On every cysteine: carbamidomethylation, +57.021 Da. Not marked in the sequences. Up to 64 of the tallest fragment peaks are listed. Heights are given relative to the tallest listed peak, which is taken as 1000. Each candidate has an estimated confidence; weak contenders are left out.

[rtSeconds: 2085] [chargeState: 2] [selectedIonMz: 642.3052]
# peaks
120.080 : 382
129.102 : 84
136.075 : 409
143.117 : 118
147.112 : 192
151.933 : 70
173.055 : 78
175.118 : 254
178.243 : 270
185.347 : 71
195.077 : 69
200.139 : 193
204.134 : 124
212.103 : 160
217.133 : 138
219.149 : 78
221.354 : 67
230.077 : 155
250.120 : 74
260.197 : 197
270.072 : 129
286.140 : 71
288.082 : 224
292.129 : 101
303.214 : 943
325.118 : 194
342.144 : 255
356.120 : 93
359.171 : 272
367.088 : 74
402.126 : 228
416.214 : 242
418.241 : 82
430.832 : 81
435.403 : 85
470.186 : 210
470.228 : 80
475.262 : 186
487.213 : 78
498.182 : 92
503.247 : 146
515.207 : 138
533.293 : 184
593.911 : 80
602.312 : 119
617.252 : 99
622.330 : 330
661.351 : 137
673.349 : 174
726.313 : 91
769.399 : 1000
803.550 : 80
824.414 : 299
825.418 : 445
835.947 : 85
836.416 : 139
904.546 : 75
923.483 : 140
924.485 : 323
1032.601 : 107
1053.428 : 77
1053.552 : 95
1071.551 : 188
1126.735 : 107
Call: DGDNIFFGN[+0.9840]KR [0.99]
Modifications: deamidation on N9; Precursor mass error: +1.3 ppm; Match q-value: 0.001; Protein match: Uncharacterized protein (CTI18_03575, A0A2G8IAC2); Species: Prevotella intermedia; Precursor neutral mass: 1282.596 Da; Order not shown by the fragments: D1-G2
Peak labels: 175.12 (y1), 303.21 (y2), 418.24 (y3), 475.26 (y4), 622.33 (y5), 769.40 (y6), 173.06 (b2), 288.08 (b3), 402.13 (b4), 515.21 (b5), 270.07 (b3-H2O), 498.18 (b5-NH3), 487.21 (a5), 120.08 (immonium F)

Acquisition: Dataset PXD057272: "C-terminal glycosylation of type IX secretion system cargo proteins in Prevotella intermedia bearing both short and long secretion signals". Organism: Prevotella intermedia ATCC 25611 = DSM 20706. Experimental condition: strain: ATCC 25611; medium: brain-heart infusion and tryptic soy broth with hemin, vitamin K and cysteine; time: 24 h growth. Digest: trypsin. Measured on Orbitrap Fusion Lumos.